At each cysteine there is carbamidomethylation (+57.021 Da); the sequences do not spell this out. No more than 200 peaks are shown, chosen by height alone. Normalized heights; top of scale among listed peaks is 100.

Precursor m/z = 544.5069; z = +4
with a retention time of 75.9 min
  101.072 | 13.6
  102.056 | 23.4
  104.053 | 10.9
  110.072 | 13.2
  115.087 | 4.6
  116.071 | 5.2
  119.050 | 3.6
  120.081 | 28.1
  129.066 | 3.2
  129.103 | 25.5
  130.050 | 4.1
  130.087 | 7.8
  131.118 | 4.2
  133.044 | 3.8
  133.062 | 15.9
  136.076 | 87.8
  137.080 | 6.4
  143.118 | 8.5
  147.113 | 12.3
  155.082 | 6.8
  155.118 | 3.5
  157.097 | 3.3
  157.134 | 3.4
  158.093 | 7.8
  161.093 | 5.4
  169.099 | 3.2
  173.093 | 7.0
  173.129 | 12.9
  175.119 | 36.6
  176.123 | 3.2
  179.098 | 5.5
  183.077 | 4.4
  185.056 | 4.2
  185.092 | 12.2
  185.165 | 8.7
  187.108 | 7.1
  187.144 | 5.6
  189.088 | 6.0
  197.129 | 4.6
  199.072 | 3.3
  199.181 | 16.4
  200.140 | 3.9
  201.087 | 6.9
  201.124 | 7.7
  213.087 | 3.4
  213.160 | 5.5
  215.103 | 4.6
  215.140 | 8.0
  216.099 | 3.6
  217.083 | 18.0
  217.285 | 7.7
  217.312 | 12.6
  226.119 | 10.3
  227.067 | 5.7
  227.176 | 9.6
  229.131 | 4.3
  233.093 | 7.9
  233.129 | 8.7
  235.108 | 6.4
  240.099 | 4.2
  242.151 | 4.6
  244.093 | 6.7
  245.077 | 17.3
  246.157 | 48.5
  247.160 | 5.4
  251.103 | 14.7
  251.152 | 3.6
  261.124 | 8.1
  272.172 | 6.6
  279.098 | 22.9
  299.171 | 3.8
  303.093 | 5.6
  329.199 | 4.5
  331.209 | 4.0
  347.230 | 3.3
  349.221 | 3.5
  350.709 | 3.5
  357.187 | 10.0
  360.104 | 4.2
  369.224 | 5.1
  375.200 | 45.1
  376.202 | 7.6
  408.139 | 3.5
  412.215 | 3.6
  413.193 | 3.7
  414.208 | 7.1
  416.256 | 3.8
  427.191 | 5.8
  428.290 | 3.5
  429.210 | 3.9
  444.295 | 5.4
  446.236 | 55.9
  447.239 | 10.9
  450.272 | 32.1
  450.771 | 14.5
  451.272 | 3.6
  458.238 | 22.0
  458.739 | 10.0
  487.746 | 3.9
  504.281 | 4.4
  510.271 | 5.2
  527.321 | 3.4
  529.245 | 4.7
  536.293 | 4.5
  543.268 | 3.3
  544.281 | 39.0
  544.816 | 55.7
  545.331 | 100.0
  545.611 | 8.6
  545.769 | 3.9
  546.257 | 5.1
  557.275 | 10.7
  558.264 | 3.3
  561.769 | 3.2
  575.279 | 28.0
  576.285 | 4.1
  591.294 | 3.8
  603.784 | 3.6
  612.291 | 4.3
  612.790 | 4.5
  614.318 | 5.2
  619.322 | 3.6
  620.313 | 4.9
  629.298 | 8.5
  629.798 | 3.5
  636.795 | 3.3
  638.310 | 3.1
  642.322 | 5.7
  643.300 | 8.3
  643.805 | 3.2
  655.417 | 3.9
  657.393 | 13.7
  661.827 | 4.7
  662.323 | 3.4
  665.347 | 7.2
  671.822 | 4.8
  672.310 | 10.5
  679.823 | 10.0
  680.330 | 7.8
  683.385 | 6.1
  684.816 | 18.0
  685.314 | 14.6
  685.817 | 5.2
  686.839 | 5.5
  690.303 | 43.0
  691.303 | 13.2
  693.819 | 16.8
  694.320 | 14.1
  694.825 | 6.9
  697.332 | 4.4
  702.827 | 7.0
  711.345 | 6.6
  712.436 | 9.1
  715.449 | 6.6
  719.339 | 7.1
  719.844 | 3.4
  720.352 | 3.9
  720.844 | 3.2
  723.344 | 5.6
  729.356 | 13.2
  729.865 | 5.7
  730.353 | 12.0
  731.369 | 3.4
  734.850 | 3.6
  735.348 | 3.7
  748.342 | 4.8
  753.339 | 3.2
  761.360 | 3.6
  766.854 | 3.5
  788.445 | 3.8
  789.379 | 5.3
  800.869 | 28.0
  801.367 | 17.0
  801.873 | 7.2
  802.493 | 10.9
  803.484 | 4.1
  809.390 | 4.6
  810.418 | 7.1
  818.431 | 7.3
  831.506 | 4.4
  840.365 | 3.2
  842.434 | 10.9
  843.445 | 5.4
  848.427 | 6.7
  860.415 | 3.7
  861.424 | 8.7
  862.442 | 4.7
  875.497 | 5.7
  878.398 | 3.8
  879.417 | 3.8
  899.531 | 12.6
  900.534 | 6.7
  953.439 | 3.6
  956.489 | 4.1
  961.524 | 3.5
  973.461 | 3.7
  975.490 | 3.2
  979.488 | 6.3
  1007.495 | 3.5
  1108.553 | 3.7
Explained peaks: immonium E (102.06), immonium F (120.08), immonium Y (136.08), immonium Y isotope (137.08), y1-NH3 (158.09), int EA-CO (173.09), int TV-CO (173.13), y1 (175.12), y1 isotope (176.12), y3-H2O++ (179.10), int EA-H2O (183.08), int VD-CO (187.11), int AK (200.14), int EA (201.09), int TV (201.12), int VD (215.10), int DE-CO (217.08), int DE-H2O (227.07), y2-NH3 (229.13), int PY-CO (233.13), int DE (245.08), y2 (246.16), y2 isotope (247.16), a2 (251.10), int PY (261.12), b2 (279.10), y3-H2O (357.19), int DED (360.10), y3 (375.20), y3 isotope (376.20), b3 (408.14), y4-NH3 (429.21), y4 (446.24), y4 isotope (447.24), y5 (575.28), y5 isotope (576.29), b10++ (643.30), b10++ isotope (643.81), b11-H2O++ (684.82), b11-H2O++ isotope (685.31), b11-H2O++ 2nd isotope (685.82), y6 (690.30), y6 isotope (691.30), b11++ (693.82), b11++ isotope (694.32), b11++ 2nd isotope (694.83), y7 (789.38), b13++ (800.87), b13++ isotope (801.37), b13++ 2nd isotope (801.87), b7 (878.40)
Match: YDEDAKRPYFTVDEAEAR, probability 0.99
Molecular formula: C95H139N25O34 | Precursor mass error: +3.2 ppm | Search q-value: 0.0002 | Protein: Nectin-1 (NECTIN1, Q15223) | Location: 460-477 | Precursor neutral mass: 2173.998 Da
Looks chimeric with: DPYGGVAPALK, charge 2, m/z 544.29; its peaks: y1 (147.11), b2 (213.09), y4 (428.29), y7 (655.42), y8 (712.44), y9 (875.50)

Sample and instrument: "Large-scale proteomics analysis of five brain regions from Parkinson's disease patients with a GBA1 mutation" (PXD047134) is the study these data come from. Sampled organism(s): Homo sapiens. Proteolysis was carried out with trypsin. The instrument in this experiment was Q Exactive HF; ions were fragmented by HCD.